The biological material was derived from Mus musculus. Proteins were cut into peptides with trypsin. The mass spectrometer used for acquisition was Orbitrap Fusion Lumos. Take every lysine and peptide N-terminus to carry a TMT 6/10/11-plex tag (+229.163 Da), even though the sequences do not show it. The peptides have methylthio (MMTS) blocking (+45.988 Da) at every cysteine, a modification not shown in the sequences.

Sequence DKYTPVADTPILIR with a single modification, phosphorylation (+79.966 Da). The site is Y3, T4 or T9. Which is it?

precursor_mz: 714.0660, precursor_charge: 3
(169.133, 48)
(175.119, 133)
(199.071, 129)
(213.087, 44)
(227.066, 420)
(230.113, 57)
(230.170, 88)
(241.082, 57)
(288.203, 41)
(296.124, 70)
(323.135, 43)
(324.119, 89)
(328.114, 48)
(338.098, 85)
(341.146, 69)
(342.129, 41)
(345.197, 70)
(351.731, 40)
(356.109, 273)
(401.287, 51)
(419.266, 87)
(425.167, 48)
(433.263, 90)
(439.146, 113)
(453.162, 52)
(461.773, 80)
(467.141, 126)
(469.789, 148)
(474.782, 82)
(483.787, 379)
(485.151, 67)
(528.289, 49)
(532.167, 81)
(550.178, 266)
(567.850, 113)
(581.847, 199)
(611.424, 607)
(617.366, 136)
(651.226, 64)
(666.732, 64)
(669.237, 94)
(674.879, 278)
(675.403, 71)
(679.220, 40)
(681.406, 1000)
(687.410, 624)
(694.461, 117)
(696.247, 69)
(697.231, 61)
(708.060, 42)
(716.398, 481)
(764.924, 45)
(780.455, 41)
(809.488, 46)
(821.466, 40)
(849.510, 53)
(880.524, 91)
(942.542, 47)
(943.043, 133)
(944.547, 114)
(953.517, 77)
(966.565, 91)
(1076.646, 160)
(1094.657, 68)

The modification is assigned to T9: DKYTPVADT(ph)PILIR. b4++ at 483.787, b6++ at 581.847 and b8++ at 674.879 will fit T9 but will not fit T4. Supporting ion data: b4++ at 483.787, b6++ at 581.847 and b8++ at 674.879. Fit: T9, not Y3.

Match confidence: confident, 99%
Peaks accounted for: y1 175.119; intact tag 230.170; y2 288.203; b1 345.197; b2++ 351.731; y3 401.287; b3++ 433.263; b4-H2O++ 474.782; b4++ 483.787; b6++ 581.847; y5 611.424; b7++ 617.366; b8++ 674.879; precursor-H3PO4+++ 681.406; y6-H3PO4 694.461; precursor-H2O+++ 708.060; b9-H3PO4++ 716.398; b10-H3PO4++ 764.924; y7-H3PO4 809.488; b11-H3PO4++ 821.466; y13-H3PO4++ 849.510; y8-H3PO4 880.524; b4 966.565; y10-H3PO4 1076.646